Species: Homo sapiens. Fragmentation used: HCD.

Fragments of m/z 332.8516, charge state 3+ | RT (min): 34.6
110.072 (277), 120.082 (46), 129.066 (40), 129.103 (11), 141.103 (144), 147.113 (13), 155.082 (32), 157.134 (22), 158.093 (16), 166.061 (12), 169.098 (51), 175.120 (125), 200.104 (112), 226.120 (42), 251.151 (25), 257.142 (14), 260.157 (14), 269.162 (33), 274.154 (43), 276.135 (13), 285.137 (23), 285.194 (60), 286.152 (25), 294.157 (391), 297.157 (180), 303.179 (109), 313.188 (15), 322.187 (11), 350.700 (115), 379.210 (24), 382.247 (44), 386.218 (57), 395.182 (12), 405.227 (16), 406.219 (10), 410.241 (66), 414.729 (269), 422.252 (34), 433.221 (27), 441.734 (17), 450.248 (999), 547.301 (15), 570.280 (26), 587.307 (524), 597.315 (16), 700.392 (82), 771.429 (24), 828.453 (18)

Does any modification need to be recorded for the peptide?
Nope.

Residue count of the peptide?
It contains 9 residues.

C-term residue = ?
Arginine, i.e. R.

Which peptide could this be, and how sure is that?
PAGAIHFQR
Estimated probability: 0.99

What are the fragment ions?
ion	m/z
H immonium	110.072
F immonium	120.082
AG internal	129.066
a2+	141.103
y1-NH3+	158.093
b2+	169.098
y1+	175.120
AGA internal	200.104
b3+	226.120
IH internal	251.151
HF-CO internal	257.142
a4+	269.162
b6++	274.154
FQ internal	276.135
HF internal	285.137
y2-NH3+	286.152
y4++	294.157
b4+	297.157
y2+	303.179
AGAI internal	313.188
AIH internal	322.187
y5++	350.700
GAIH internal	379.210
a5+	382.247
y6++	386.218
y7-NH3++	406.219
b5+	410.241
y7++	414.729
y3-NH3+	433.221
y8-NH3++	441.734
y3+	450.248
b6+	547.301
y4-NH3+	570.280
y4+	587.307
y5+	700.392
y6+	771.429
y7+	828.453

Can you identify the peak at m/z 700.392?
The ion y5+ accounts for m/z 700.392: the last 5 residues (IHFQR), charge 1+.

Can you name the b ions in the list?
b2, b3, b4, b5 and b6.

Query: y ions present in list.
y1, y2, y3, y4, y5, y6 and y7.